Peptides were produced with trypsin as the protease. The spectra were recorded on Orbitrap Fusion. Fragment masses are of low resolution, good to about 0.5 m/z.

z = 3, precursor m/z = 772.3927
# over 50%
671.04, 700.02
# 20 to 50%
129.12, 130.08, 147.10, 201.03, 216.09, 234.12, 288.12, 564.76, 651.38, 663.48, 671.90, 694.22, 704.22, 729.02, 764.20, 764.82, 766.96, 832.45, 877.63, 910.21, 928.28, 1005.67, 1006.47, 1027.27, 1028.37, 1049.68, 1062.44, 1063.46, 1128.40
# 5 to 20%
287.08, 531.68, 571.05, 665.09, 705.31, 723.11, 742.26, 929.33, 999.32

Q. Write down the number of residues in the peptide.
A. 20 amino acid residues.

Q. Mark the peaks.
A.
m/z 147.10: y1
m/z 234.12: y2
m/z 704.22: y6
m/z 832.45: y7
m/z 1062.44: y9
m/z 531.68: y9++
m/z 1005.67: y17++
m/z 671.04: y17+++
m/z 729.02: y19+++
m/z 928.28: b8
m/z 1027.27: b9
m/z 571.05: b10++
m/z 742.26: b13++
m/z 129.12: y1-H2O
m/z 216.09: y2-H2O
m/z 201.03: b2-H2O
m/z 910.21: b8-H2O
m/z 288.12: y5++ or b3-H2O
m/z 700.02: y18+++ or b6
m/z 1028.37: b9 M+1

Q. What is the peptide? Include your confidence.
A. {"MSSPC[+57.0215]HVEVILTEKEELVSK": "99%"}